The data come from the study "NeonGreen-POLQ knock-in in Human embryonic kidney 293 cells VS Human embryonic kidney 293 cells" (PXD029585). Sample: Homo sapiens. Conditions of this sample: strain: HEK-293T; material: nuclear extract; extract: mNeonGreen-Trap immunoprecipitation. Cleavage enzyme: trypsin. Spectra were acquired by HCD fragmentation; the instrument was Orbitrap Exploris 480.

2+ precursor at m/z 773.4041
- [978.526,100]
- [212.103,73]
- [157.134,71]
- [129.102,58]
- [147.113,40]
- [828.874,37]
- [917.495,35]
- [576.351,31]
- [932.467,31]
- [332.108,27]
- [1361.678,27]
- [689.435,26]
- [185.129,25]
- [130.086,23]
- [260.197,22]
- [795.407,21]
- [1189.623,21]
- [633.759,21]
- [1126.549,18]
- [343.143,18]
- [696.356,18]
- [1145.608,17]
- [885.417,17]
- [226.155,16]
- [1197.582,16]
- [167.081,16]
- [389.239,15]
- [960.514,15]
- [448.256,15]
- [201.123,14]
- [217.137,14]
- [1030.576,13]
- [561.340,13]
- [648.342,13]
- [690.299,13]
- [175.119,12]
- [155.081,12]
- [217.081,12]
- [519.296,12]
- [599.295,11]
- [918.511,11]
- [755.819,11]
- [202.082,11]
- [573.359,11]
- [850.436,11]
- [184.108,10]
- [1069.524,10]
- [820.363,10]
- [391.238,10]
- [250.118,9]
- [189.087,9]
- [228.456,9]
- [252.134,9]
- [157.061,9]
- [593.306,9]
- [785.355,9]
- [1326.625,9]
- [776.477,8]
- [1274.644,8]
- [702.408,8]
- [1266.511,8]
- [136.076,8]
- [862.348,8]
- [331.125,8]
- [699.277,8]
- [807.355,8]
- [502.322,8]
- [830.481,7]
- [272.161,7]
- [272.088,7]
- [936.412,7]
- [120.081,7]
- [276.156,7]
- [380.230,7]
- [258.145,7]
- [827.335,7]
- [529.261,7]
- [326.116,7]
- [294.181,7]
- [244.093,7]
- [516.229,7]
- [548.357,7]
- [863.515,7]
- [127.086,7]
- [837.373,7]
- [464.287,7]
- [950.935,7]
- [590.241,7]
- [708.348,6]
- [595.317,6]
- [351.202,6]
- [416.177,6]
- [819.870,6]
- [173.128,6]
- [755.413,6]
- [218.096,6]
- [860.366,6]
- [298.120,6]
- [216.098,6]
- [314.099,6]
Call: AISEDLSQEAILEK (firm)
Chemical formula: C66H112N16O26 | Precursor error: +0.2 ppm | Matched intensity: 29% | Bonds covered: 11 of 13 | From protein: Zinc finger protein 624 (ZNF624, Q9P2J8) | Neutral mass: 1544.794 Da | Stretches of unproven order: A1-I2, S7-Q8
Marked peaks: 157.134 a2; 129.102 y1-H2O; 147.113 y1; 917.495 y8; 332.108 internal SED; 1361.678 y12; 185.129 b2; 130.086 y1-NH3; 1145.608 y10; 389.239 y3; 1030.576 y9; 573.359 y5; 1274.644 y11; 702.408 y6; 502.322 y4; 272.161 b3; 276.156 y2; 258.145 y2-H2O; 516.229 b5; 416.177 internal SQEA; 314.099 internal SED-H2O
Probable second peptide in the scan: KPGPPVLSSDPNMLSNEEAGHHFEQMLK [z=4] - 226.155 b2; 260.197 y2; 380.230 b4; 391.238 y3; 519.296 y4; 576.351 b6; 648.342 y5; 689.435 b7; 795.407 y6; 932.467 y7; 978.526 b10; 1069.524 y8; 1126.549 y9; 1189.623 b12; 1197.582 y10; 1326.625 y11